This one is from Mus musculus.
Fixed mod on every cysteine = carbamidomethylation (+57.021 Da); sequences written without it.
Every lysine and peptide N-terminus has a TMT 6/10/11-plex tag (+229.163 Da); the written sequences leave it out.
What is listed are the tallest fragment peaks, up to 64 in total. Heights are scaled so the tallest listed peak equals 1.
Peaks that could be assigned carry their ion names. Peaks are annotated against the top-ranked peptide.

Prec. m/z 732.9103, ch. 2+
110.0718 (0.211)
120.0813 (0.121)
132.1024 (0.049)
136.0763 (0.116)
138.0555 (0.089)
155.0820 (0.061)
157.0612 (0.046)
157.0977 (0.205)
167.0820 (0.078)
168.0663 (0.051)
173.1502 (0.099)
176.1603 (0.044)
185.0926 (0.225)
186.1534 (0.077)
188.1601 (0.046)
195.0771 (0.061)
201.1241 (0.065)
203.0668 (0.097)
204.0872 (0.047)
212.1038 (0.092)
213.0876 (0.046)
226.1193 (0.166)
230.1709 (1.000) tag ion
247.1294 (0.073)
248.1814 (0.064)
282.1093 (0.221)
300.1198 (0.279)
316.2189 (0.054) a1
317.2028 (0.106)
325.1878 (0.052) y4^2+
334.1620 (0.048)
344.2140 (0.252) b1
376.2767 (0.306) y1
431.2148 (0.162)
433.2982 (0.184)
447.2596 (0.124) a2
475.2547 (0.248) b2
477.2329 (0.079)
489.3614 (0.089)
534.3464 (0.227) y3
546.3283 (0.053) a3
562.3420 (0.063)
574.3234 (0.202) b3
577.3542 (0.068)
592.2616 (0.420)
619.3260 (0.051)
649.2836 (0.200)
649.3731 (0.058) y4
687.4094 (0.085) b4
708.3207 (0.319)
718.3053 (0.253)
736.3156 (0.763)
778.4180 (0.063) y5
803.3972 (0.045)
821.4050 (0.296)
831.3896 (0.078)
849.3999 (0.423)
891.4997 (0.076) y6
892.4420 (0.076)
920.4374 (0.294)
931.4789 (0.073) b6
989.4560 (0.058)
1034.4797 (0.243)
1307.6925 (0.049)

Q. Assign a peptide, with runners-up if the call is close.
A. NMVLQ(deam)N(deam)GTK
How sure: secure

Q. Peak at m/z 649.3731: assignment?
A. m/z 649.3731, ion y4, the last 4 residues (NGTK), charge 1+.

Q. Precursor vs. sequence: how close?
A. Against the calculated m/z of 732.9103, the error is +0.1 ppm.

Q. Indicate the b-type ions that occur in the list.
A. b1, b2, b3, b4 and b6.